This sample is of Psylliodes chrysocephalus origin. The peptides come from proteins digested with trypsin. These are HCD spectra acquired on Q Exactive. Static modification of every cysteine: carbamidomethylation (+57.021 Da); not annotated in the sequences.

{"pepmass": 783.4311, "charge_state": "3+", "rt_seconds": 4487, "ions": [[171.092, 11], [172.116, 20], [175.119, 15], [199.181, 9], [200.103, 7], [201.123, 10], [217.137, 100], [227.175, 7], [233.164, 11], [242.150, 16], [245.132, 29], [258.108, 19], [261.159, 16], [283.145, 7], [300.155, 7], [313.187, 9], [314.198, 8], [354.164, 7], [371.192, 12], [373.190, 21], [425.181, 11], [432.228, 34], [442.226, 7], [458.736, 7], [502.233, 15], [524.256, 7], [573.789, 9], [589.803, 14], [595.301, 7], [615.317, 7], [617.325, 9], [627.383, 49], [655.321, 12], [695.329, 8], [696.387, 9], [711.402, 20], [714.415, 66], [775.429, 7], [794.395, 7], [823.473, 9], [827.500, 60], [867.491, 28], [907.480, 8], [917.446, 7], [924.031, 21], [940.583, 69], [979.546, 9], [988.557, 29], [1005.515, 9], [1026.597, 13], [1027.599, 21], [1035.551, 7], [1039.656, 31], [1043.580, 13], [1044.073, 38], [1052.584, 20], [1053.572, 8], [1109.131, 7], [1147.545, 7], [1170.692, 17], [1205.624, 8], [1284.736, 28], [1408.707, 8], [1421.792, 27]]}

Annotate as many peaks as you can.
175.119 is y1 +R, 627.383 is y5, 314.198 is y5²⁺, 714.415 is y6 +S, 827.500 is y7 +I, 940.583 is y8 +I, 1039.656 is y9 +V, 1170.692 is y10 +M, 1284.736 is y11 +N, 1421.792 is y12 +H, 711.402 is y12²⁺, 867.491 is y15²⁺ +AQI, 924.031 is y16²⁺ +L, 988.557 is y17²⁺ +E, 1052.584 is y18²⁺ +Q, 1109.131 is y19²⁺ +L, 245.132 is b2 +ML, 373.190 is b3 +Q, 502.233 is b4 +E, 615.317 is b5 +L, 589.803 is b10²⁺, 655.321 is b11²⁺ +M, 1408.707 is b12 +V, 979.546 is y17-H2O²⁺, 1043.580 is y18-H2O²⁺, 1044.073 is y18-NH3²⁺, 217.137 is a2, 199.181 is int(II-CO), 200.103 is int(AQ), 201.123 is int(IS), 227.175 is int(II), 242.150 is int(LQ), 258.108 is int(QE), 313.187 is int(LAQ), 371.192 is int(LQE)

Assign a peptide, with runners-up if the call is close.
MLQELAQIHNMVIISPILER (0.99)

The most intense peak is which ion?
The identity of the m/z 217.137 peak is a2: the first 2 residues (ML), charge 1+, minus CO.

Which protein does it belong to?
Beta-ureidopropionase (PSYICH_LOCUS4799, A0A9P0G6J3), residues 151 to 170.

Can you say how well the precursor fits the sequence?
The calculated m/z comes out at 783.4325, for an error of -1.8 ppm.